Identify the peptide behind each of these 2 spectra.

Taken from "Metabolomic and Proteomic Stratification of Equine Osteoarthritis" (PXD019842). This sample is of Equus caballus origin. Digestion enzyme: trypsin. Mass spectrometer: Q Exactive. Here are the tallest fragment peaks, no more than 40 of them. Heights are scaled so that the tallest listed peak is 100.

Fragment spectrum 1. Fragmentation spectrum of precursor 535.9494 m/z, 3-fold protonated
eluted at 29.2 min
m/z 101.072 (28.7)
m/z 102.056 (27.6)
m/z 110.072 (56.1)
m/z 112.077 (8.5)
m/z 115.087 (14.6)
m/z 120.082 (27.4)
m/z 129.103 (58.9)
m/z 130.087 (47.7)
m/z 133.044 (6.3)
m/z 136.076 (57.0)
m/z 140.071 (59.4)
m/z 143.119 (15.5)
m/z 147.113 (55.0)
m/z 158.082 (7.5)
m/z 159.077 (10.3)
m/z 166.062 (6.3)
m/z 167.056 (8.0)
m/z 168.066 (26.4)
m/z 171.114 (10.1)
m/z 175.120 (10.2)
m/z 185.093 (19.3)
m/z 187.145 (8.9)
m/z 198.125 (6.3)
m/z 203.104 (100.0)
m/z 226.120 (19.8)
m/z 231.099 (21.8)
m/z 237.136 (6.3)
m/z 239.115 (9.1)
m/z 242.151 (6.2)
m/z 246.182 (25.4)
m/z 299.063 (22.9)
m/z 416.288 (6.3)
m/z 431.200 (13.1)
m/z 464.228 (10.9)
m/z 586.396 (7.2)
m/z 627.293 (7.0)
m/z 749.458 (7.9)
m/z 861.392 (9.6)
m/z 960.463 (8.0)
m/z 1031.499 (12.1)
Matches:
1. TEPQTHYYAVAVVK | good
Interpreted peaks: 101.072: Q immonium | 102.056: E immonium | 110.072: H immonium | 129.103: y1-H2O | 130.087: y1-NH3 | 136.076: Y immonium | 143.119: int AV-CO | 147.113: y1 | 171.114: int AV | 198.125: int PQ-CO | 203.104: a2 | 226.120: int PQ | 231.099: b2 | 239.115: int TH | 242.151: int AVA | 246.182: y2 | 416.288: y4 | 464.228: int PQTH | 586.396: y6 | 627.293: int PQTHY | 749.458: y7

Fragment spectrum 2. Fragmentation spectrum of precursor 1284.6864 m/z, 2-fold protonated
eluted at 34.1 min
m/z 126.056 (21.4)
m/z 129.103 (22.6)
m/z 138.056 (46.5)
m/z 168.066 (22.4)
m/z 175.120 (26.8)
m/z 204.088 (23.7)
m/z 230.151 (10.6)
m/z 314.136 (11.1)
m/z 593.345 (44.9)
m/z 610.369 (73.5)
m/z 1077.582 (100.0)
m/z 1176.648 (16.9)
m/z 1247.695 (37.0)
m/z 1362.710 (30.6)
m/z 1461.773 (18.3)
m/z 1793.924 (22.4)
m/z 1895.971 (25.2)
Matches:
1. TKTETITGFQVDAVPANGQPPIQR | good
Interpreted peaks: 175.120: y1 | 230.151: b2 | 593.345: y5-NH3 | 610.369: y5 | 1077.582: y10 | 1176.648: y11 | 1247.695: y12 | 1362.710: y13 | 1461.773: y14 | 1793.924: y17